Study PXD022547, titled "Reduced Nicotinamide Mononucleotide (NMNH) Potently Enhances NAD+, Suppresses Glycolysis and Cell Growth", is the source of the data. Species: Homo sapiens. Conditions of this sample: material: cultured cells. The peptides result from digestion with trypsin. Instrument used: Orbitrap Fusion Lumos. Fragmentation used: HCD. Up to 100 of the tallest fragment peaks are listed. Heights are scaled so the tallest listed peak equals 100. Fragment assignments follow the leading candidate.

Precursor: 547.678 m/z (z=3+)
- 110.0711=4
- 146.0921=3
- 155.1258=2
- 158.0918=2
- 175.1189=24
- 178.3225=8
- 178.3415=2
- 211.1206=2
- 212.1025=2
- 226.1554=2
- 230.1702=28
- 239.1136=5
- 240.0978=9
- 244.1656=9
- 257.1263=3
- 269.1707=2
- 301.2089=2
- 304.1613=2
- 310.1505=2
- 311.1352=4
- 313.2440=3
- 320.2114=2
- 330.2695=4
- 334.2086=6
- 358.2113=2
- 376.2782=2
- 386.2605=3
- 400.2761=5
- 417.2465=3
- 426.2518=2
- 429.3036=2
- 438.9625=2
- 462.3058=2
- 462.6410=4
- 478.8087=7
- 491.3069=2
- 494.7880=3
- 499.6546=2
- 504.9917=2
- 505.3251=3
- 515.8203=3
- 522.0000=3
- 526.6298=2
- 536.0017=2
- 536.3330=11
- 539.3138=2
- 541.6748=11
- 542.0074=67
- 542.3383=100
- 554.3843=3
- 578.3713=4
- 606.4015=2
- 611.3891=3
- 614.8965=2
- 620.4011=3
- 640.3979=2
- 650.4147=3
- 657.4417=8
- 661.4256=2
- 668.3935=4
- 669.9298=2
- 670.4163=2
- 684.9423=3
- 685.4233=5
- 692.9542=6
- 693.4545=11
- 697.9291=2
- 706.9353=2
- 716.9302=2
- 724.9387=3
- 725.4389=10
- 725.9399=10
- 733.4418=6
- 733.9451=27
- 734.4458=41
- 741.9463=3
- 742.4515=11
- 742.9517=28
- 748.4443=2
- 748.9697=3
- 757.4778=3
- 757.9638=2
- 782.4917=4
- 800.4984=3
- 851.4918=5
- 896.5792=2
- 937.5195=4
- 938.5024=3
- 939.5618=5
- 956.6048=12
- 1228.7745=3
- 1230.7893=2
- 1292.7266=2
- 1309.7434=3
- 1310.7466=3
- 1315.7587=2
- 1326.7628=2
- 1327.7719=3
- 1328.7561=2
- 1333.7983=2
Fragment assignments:
175.1189: y1
304.1613: y2
956.6048: y6
478.8087: y6^2+
657.4417: y7^2+
692.9542: y8^2+
462.3058: y8^3+
504.9917: y9^3+
257.1263: b2
685.4233: b4
733.9451: b9^2+
158.0918: y1-NH3
239.1136: b2-H2O
240.0978: b2-NH3
310.1505: b3-H2O
311.1352: b3-NH3
668.3935: b4-NH3
334.2086: b4-H2O^2+
611.3891: b7-NH3^2+
724.9387: b9-H2O^2+
725.4389: b9-NH3^2+
541.6748: parent-H2O^3+
542.0074: parent-NH3^3+
554.3843: int. K[TMT6plex]PV
782.4917: int. PVK[TMT6plex]VE
230.1702: intact tag
542.3383: parent-NH3^3+ M+1
725.9399: b9-NH3^2+ M+1
734.4458: b9^2+ M+1
Top hit: QQAK[TMT6plex]PVK[TMT6plex]VER 0.98
Chemical formula: C67[13C]8H131N19[15N]2O19 | Matched intensity: 62% | Bonds covered: 6 of 9 | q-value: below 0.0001 | Species: Homo sapiens | Residues the ladder does not order: P5-V8